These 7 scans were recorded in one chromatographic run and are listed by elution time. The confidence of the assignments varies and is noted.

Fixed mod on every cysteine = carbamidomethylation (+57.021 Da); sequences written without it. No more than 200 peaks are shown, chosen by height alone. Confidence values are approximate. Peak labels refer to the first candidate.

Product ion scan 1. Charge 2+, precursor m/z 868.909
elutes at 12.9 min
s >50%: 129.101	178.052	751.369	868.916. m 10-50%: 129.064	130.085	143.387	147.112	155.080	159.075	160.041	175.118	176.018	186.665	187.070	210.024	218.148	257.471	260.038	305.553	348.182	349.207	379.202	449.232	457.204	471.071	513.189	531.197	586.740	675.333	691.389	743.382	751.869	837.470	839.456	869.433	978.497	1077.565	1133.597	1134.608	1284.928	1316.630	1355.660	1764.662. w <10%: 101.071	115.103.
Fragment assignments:
- y1-H2O, 129.101
- y9, 978.497
- y1, 147.112
- b6-H2O, 513.189
- y10, 1077.565
- a2, 159.075
- b2, 187.070
- y1-NH3, 130.085
- y3, 349.207
- y6, 691.389
- b6, 531.197
Call: DAEGSAEVSEAKVDTTK
Match probability: 90%
Not ruled out: none found

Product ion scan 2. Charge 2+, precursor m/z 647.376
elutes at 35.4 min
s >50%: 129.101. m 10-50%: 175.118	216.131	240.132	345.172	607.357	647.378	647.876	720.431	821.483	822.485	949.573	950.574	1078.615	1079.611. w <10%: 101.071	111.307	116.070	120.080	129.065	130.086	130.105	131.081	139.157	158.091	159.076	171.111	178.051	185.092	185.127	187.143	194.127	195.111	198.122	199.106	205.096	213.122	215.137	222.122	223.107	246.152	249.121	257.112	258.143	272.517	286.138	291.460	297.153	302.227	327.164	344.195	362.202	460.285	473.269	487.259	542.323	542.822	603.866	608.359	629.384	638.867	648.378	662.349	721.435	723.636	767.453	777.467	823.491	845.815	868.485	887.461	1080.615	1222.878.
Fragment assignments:
- y7, 821.483
- KE-H2O internal, 240.132
- y6, 720.431
- y1, 175.118
- y8, 949.573
- y7 iso1, 822.485
- y9, 1078.615
- b3, 345.172
- b2, 216.131
- precursor(2+), 647.378
- y8 iso1, 950.574
- y5, 607.357
- y9 iso1, 1079.611
- precursor(2+) iso1, 647.876
- y6 iso1, 721.435
- b3-H2O, 327.164
- immonium F, 120.080
- TL-CO internal, 187.143
- y5 iso1, 608.359
- TL internal, 215.137
- KE internal, 258.143
- y9 iso2, 1080.615
- y4, 460.285
- b2-H2O, 198.122
- b4, 473.269
- precursor(2+) iso2, 648.378
- y1-NH3, 158.091
- y2, 246.152
- b2-NH3, 199.106
- FT internal, 249.121
- y7 iso2, 823.491
- TLF-H2O internal, 344.195
- IA internal, 185.127
- y10(2+), 603.866
- TLF internal, 362.202
- precursor-NH3(2+), 638.867
Call: SKEKTLFTIAR
Match probability: 99%
Not ruled out: none found

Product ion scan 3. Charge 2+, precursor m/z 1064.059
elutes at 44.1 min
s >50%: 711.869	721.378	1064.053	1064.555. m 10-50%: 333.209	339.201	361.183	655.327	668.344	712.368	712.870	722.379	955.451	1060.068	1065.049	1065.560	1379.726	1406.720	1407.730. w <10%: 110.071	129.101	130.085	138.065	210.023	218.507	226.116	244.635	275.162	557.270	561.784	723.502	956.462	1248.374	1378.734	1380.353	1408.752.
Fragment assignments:
- precursor(2+) iso1, 1064.555
- precursor(2+), 1064.053
- y7, 721.378
- precursor(2+) iso2, 1065.049
- b13, 1406.720
- b9, 955.451
- b13 iso1, 1407.730
- y3, 333.209
- precursor(2+) iso3, 1065.560
- y7 iso1, 722.379
- b6, 668.344
- PIQ internal, 339.201
- y1-H2O, 129.101
- a13, 1378.734
- b9 iso1, 956.462
- PAG internal, 226.116
- y1-NH3, 130.085
Call: TARNPQTGEPIQIPAGYSVK
Match probability: 60%
Not ruled out: none found

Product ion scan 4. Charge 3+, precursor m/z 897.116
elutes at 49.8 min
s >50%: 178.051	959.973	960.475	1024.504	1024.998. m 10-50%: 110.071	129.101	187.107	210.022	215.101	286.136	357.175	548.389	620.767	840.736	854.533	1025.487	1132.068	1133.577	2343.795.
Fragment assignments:
- y20(2+) iso1, 960.475
- y21(2+) iso1, 1024.998
- y20(2+), 959.973
- y21(2+), 1024.504
- b2, 215.101
- a2, 187.107
- b3, 286.136
- b4, 357.175
- immonium H, 110.071
Call: DVAAATLEGGTSAWAAAGHPVERPAGAR
Match probability: 60%
Not ruled out: none found

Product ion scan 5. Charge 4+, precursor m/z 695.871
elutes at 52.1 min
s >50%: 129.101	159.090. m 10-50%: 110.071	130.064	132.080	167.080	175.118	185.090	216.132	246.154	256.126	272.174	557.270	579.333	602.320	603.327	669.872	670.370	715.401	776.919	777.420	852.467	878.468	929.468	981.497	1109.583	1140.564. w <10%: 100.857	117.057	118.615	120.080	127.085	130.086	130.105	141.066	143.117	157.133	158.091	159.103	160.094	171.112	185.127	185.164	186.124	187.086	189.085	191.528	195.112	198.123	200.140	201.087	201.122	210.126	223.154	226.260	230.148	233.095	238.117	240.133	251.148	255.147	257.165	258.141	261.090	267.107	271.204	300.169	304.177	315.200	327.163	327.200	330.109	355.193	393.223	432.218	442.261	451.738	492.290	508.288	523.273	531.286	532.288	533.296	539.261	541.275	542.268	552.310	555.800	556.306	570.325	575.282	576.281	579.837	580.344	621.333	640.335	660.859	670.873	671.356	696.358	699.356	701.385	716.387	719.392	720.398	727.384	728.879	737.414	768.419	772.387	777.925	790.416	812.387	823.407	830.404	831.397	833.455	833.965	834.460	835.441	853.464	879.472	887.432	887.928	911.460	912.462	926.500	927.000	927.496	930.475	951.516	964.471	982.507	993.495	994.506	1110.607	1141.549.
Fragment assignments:
- immonium W, 159.090
- y6, 602.320
- y2, 246.154
- y8, 852.467
- y9, 981.497
- SK internal, 216.132
- y14(2+), 776.919
- immonium H, 110.071
- y1, 175.118
- y7, 715.401
- y14(2+) iso1, 777.420
- PS internal, 185.090
- y12(2+) iso1, 670.370
- y12(2+), 669.872
- b9, 929.468
- PS-H2O internal, 167.080
- WI-CO internal, 272.174
- b5-H2O, 557.270
- y10, 1109.583
- PSA internal, 256.126
- y6 iso1, 603.327
- VPSA internal, 355.193
- y16(2+), 926.500
- y5, 531.286
- y4, 432.218
- y15(2+), 833.455
- y13(2+), 727.384
- y8 iso1, 853.464
- y9 iso1, 982.507
- b5, 575.282
- HI-CO internal, 223.154
- IA internal, 185.127
- PSA-H2O internal, 238.117
- b9-H2O, 911.460
- y16(2+) iso1, 927.000
- y15(2+) iso2, 834.460
- y14(2+) iso2, 777.925
- a2, 233.095
- TK internal, 230.148
- HI internal, 251.148
- SK-H2O internal, 198.123
- b8, 830.404
- y15(2+) iso1, 833.965
- y1-NH3, 158.091
- PSAVW internal, 541.275
- AV internal, 171.112
- KE-H2O internal, 240.133
- EH internal, 267.107
- WI internal, 300.169
- b9 iso1, 930.475
- EA internal, 201.087
- immonium W iso1, 160.094
- KE internal, 258.141
- IA-CO internal, 157.133
- AV-CO internal, 143.117
- b9-H2O iso1, 912.462
- y9-NH3, 964.471
- b8-H2O, 812.387
- b2, 261.090
- y5 iso1, 532.288
- precursor(3+), 927.496
- y14-NH3(2+), 768.419
- b5 iso1, 576.281
- y12(2+) iso2, 670.873
- KEHI internal, 508.288
- y8-NH3, 835.441
- SKV internal, 315.200
- b14(2+), 772.387
- b3-H2O, 330.109
- y12-H2O(2+), 660.859
Call: EMSKVPSAVWIVDTKKEHIAVGEAR
Match probability: 99%
Not ruled out: none found

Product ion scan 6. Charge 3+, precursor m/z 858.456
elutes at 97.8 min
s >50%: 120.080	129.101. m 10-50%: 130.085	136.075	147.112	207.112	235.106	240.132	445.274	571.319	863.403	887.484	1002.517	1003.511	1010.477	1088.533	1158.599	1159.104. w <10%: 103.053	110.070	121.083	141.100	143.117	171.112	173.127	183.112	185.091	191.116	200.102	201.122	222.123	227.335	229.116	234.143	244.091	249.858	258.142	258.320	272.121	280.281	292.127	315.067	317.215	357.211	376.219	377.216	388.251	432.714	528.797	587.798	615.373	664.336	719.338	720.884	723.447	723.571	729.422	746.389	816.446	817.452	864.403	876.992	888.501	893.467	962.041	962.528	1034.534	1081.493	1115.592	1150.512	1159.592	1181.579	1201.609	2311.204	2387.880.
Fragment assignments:
- y1-H2O, 129.101
- b2-H2O, 240.132
- y11, 1002.517
- y5, 445.274
- y1, 147.112
- y22(2+) iso1, 1159.104
- y10, 887.484
- y1-NH3, 130.085
- y11 iso1, 1003.511
- y22(2+), 1158.599
- y12, 1115.592
- b11-H2O(2+), 664.336
- y9, 816.446
- y7, 615.373
- GAA internal, 200.102
- y8, 729.422
- y9 iso1, 817.452
- y4, 388.251
- b2, 258.142
- y3, 317.215
Call: EKTMTERLLNELLDASNGLGAAVK
Match probability: 90%
Not ruled out: none found

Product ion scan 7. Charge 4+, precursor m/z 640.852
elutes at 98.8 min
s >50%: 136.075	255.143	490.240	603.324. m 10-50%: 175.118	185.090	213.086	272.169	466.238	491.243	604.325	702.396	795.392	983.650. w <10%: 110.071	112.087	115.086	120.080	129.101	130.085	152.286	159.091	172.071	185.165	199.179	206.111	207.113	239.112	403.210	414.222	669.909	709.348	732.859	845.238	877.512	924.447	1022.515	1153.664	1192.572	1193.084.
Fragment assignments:
- y5, 603.324
- immonium Y, 136.075
- y4, 490.240
- y2-NH3, 255.143
- PD internal, 213.086
- y1, 175.118
- y5 iso1, 604.325
- b2-H2O, 185.090
- y4 iso1, 491.243
- y2, 272.169
- y6, 702.396
- y3, 403.210
- immonium R-NH3, 112.087
- GN internal, 172.071
Call: TTGNVAYLALRPLLPDYVLSMPR
Match probability: 90%
Not ruled out: none found

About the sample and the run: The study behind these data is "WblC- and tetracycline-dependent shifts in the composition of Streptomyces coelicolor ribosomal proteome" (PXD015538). Source species: Streptomyces coelicolor A3(2). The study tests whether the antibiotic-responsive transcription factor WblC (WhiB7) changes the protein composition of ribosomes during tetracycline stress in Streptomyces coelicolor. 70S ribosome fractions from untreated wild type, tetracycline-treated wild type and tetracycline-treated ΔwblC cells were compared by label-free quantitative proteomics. Peptides were generated by digestion with trypsin. Instrument = Q Exactive; fragmentation = HCD.